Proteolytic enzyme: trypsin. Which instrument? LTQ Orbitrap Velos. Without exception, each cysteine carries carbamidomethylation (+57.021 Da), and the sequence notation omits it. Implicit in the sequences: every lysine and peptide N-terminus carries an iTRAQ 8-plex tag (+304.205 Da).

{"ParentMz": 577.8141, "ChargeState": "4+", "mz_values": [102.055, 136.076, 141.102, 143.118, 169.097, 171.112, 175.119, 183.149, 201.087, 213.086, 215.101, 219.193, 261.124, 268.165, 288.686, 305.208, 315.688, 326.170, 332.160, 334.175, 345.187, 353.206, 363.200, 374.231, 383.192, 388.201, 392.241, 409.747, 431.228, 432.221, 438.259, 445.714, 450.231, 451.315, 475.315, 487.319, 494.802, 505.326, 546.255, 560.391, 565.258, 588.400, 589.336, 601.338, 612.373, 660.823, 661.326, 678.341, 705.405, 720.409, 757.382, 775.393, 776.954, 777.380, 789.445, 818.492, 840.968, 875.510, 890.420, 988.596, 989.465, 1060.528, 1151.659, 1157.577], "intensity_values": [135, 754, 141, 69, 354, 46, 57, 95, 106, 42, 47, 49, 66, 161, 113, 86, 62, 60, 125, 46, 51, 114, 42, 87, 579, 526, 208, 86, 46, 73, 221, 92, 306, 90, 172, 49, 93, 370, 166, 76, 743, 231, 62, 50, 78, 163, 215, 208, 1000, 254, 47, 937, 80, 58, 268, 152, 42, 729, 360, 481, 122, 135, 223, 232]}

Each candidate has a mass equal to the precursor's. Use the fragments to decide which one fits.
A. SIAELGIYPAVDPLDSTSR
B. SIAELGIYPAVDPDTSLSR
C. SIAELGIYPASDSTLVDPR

The answer is A. Series b and y, matched ions: 19 for A, 16 for B and 11 for C.

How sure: confident
Fragment matches: 102.055 E immonium, 136.076 Y immonium, 141.102 PA-CO internal, 143.118 LG-CO internal, 169.097 PA internal, 171.112 LG internal, 175.119 y1, 201.087 AE internal, 213.086 DP internal, 215.101 VD internal, 261.124 YP internal, 268.165 PAV internal, 326.170 DPL internal, 332.160 YPA internal, 334.175 GIY internal, 345.187 y3-H2O, 363.200 y3, 383.192 PAVD internal, 388.201 y7^2+, 392.241 b1, 431.228 GIYP internal, 432.221 y4-H2O, 445.714 y8^2+, 450.231 y4, 487.319 b2-H2O, 505.326 b2, 565.258 y5, 660.823 y12^2+, 661.326 y12^2+ isotope, 678.341 y6, 705.405 b4, 757.382 y7-H2O, 775.393 y7, 818.492 b5, 875.510 b6, 890.420 y8, 988.596 b7, 1060.528 y10, 1151.659 b8, 1157.577 y11